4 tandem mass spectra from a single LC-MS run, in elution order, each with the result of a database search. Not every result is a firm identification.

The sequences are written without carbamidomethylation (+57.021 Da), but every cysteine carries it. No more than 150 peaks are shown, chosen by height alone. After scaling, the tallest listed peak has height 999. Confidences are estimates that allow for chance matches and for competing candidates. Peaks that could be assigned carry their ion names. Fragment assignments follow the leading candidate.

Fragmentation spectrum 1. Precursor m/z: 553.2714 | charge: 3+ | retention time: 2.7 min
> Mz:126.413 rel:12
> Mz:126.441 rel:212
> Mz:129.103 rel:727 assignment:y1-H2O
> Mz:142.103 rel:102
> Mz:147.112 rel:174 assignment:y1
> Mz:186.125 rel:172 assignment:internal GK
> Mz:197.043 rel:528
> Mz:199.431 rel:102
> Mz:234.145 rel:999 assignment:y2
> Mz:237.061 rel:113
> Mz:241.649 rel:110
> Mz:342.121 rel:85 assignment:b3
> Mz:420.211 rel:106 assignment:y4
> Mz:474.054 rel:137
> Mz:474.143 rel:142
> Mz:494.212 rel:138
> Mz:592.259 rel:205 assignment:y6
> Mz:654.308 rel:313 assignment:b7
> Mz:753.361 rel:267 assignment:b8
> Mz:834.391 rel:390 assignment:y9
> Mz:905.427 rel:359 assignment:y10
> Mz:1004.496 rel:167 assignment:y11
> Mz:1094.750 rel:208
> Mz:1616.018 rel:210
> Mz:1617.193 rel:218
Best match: M[Oxidation]GHAGAIVAGGKGDAN[Deamidated]SK
Probability correct: 85%
Matched intensity: 64%; Order not shown by the fragments: M1-H3, A4-I7, G10-K12, G13-D14, A15-N16

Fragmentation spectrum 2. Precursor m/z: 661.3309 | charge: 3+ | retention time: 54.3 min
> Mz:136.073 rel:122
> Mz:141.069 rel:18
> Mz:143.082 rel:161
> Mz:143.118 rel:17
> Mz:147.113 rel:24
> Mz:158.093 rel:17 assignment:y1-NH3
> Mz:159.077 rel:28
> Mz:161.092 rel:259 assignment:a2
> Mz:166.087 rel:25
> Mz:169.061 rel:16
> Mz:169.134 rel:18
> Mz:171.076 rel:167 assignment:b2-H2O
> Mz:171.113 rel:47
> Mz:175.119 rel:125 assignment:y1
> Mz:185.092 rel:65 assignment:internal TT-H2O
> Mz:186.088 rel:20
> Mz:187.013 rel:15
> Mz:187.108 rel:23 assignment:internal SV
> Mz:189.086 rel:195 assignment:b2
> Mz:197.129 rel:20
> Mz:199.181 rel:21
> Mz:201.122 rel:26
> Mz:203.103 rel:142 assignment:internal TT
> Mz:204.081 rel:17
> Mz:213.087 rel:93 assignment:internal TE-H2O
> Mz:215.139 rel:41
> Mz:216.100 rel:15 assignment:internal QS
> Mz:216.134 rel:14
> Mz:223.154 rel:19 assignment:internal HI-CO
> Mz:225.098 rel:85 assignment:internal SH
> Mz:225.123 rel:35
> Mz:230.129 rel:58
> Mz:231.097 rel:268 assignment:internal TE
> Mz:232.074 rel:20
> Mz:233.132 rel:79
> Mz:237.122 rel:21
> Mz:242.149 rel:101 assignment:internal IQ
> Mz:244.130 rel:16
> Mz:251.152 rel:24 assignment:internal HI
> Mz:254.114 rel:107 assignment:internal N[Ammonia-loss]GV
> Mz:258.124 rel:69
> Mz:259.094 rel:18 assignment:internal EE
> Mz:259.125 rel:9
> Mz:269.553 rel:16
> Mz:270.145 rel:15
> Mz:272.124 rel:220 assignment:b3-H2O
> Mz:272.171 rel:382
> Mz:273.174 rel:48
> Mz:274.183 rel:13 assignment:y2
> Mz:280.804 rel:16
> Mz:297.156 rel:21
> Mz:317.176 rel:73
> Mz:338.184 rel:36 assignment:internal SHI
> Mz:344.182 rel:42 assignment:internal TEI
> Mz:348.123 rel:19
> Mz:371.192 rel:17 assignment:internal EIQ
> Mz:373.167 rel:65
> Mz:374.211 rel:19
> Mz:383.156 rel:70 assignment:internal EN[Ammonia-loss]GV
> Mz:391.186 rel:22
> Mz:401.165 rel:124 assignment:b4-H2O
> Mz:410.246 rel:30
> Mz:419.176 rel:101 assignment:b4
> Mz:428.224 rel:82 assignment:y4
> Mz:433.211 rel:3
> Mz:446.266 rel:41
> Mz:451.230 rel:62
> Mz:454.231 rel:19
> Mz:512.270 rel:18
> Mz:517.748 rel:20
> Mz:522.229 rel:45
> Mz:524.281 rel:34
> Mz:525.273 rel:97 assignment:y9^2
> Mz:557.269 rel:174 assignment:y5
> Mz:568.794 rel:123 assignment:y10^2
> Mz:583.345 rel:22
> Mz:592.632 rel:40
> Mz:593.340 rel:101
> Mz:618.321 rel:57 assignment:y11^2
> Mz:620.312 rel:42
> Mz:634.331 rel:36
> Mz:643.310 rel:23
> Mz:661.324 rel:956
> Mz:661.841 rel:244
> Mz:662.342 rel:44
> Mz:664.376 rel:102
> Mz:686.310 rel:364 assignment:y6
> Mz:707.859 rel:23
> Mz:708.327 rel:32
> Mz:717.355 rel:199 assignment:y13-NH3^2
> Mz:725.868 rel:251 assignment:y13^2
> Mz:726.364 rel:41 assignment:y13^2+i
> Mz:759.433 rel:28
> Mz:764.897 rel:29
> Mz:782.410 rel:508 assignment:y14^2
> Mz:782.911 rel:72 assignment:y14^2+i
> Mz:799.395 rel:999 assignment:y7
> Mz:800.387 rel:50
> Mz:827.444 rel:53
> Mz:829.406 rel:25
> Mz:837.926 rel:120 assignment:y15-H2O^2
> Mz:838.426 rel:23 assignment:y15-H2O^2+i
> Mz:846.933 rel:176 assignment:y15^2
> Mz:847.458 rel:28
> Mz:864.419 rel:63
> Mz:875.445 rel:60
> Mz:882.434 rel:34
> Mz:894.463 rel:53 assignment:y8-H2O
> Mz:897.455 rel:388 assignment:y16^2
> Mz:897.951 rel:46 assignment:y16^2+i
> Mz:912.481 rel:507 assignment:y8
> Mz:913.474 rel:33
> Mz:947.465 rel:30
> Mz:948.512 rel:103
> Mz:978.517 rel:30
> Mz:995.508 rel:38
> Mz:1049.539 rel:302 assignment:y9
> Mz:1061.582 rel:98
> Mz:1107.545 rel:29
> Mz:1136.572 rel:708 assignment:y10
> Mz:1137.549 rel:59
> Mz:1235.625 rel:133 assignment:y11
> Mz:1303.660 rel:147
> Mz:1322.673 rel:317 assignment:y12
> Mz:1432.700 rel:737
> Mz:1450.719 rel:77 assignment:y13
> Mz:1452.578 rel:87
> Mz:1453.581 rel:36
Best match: STTEIQSVSHIIEEN[Ammonia-loss]GVR
Probability correct: 60%

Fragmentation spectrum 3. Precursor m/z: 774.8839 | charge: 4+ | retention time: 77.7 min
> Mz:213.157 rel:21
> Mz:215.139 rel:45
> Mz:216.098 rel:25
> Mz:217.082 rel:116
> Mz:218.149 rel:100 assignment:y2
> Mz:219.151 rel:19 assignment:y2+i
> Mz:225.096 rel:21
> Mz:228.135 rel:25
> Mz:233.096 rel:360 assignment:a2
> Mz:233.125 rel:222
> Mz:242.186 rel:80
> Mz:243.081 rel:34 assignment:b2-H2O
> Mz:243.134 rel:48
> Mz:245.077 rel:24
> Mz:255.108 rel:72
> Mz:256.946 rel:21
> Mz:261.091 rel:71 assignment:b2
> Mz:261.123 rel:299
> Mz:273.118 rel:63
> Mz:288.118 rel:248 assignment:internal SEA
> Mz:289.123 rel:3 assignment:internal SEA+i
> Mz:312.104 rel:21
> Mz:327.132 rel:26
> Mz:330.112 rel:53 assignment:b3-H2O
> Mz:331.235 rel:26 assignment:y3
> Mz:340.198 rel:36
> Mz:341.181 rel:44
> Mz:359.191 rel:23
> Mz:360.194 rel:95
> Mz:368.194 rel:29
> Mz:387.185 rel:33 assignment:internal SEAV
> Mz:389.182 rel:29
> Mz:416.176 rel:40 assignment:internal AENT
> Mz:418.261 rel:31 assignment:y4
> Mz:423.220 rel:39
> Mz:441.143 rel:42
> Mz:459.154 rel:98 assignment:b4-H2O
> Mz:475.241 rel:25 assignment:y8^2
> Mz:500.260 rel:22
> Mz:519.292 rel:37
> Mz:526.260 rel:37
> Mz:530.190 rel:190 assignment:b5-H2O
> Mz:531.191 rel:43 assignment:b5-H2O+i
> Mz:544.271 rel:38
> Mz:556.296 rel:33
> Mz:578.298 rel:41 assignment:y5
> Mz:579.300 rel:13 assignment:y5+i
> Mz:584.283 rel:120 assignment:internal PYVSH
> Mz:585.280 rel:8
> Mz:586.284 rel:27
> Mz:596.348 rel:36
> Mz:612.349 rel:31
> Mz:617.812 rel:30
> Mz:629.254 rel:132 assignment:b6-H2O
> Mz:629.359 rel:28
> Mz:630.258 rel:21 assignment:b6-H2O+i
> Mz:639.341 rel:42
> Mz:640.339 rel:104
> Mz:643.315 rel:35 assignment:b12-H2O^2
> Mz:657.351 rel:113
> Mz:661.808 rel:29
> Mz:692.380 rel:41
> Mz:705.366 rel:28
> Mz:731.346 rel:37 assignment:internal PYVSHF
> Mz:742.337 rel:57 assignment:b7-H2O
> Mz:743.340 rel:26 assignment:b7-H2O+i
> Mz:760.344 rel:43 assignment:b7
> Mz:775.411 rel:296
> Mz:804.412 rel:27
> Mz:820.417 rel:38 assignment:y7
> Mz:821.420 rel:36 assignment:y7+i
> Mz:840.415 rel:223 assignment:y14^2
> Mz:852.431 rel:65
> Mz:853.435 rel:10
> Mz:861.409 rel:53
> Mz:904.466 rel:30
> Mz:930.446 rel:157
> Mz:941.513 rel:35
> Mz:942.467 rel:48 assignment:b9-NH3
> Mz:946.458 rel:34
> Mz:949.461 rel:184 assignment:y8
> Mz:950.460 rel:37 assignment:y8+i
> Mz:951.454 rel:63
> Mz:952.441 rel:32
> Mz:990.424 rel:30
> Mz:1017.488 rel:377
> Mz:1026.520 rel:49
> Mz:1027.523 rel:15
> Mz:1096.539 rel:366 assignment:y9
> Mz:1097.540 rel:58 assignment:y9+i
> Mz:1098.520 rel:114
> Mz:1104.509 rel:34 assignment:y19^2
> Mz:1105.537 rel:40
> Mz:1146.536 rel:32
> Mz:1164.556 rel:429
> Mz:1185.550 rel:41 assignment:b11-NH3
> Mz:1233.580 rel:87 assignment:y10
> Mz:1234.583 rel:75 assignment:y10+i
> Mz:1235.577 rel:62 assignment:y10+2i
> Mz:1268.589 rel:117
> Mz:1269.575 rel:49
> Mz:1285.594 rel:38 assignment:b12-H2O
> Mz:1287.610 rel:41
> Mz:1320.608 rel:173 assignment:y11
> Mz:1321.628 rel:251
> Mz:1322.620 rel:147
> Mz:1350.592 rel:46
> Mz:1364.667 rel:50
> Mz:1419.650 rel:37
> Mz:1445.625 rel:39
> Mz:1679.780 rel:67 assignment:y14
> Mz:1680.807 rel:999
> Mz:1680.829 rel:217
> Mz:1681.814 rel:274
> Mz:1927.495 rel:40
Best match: EMSEAVLKAENTIPYVSHFEELCSLAK selected as M+1
Probability correct: 90%
Matched intensity: 35%; Order not shown by the fragments: E1-M2, S3-L7, A9-I13, P14-V16, E21-L22, A26-K27

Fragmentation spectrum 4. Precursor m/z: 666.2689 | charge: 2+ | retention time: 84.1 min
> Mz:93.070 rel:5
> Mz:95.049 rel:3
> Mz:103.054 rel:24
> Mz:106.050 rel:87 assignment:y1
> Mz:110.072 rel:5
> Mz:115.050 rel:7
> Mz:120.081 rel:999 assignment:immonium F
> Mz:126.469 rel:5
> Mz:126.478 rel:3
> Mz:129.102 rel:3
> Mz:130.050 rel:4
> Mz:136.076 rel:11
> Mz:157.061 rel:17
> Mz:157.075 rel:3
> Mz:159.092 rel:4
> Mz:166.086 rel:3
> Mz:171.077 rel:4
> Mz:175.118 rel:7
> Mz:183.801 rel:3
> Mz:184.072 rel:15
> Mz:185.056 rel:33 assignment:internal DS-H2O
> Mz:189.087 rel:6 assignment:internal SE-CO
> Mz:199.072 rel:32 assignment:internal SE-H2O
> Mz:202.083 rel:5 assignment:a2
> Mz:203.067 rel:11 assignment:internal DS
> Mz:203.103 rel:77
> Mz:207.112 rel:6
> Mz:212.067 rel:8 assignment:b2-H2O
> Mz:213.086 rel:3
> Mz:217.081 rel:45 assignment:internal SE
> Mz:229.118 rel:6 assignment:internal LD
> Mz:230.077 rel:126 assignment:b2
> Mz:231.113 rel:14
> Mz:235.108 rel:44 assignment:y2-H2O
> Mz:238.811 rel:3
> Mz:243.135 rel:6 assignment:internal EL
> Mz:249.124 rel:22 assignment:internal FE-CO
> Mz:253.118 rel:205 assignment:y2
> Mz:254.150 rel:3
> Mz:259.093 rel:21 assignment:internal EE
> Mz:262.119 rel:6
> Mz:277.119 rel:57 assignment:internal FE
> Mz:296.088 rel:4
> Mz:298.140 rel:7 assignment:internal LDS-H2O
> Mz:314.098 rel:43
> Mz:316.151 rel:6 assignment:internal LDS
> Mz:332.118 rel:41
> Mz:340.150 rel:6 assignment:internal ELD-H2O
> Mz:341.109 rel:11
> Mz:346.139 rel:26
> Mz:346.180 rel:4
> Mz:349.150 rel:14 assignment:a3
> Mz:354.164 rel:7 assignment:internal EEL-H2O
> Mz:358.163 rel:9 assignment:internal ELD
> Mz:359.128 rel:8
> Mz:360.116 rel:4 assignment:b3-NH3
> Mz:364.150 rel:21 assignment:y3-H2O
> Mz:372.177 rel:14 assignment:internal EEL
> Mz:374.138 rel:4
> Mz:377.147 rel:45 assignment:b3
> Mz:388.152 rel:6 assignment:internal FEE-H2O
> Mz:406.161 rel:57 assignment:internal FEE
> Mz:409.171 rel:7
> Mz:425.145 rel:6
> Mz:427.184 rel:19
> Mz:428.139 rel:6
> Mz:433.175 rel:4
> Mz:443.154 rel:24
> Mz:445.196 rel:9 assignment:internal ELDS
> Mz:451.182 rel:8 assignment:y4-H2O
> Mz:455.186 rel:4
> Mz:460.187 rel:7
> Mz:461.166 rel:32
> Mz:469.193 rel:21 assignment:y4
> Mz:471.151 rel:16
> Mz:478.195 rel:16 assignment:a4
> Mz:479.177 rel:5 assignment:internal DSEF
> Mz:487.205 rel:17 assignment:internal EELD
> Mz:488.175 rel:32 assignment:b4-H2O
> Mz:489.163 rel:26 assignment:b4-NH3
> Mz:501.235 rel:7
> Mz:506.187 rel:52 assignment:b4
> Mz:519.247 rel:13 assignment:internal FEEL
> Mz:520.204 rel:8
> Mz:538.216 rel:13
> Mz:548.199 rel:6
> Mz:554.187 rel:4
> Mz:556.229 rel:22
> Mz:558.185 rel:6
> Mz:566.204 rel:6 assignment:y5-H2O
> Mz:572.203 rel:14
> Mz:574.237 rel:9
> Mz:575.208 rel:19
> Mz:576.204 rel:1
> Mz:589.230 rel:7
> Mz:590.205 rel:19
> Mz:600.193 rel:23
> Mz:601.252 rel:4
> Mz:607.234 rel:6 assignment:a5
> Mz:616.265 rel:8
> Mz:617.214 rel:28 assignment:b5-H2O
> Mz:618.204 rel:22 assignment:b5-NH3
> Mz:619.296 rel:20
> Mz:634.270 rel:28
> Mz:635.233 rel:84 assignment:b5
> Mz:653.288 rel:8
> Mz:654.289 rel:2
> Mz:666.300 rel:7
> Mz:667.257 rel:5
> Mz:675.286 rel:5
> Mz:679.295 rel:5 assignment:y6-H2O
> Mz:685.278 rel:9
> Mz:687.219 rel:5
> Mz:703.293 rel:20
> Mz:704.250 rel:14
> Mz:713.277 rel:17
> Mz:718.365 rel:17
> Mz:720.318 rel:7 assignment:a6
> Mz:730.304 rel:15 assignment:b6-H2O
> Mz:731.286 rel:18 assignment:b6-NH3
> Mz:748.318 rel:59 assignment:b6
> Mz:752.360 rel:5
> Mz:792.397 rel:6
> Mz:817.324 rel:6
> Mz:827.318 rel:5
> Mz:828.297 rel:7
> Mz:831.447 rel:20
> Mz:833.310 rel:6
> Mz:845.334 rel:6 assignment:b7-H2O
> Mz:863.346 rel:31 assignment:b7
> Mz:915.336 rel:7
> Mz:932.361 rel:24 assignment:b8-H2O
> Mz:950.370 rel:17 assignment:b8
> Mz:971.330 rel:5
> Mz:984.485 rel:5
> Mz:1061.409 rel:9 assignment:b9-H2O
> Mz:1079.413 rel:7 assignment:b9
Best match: NN[Deamidated]FEELDSEFS
Probability correct: 55%
Other possibilities: N[Deamidated]NFEELDSEFS (confidence 40%)

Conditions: The specimen is from Sordaria macrospora. Experimental condition: strain: R19027 (wild type); genotype: wild type; genome: PRJNA391581; material: mycelium; time: 7 days; medium: BMM liquid medium; method: trypsin digestion, pH 8. The digest was prepared with trypsin.